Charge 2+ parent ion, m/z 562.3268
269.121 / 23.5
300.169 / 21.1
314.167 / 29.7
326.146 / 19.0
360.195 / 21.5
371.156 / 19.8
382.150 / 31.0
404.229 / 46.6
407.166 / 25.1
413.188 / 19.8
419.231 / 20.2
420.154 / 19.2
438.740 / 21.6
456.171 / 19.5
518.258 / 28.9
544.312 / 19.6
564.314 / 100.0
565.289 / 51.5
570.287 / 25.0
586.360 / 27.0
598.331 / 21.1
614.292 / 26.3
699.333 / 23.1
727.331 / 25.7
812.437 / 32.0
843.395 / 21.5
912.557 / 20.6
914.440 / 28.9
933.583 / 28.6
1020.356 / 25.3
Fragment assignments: y7 586.36 | y11 912.56 | b4 269.12 | b5 +G 326.15
Best match: GPGGGVIAAVVIGG
Conf.: moderate, 70%
Observed mass: 1122.639 Da

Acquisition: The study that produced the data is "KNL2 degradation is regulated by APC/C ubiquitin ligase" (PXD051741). The origin of the sample is Arabidopsis thaliana. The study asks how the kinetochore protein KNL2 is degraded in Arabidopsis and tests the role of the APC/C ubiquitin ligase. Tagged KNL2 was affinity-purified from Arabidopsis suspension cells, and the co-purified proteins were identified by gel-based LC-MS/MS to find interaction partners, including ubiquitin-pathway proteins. Sample details: extract: IgG bead affinity purification, in-gel tryptic digest. Proteins were proteolysed with trypsin. The data come from maXis.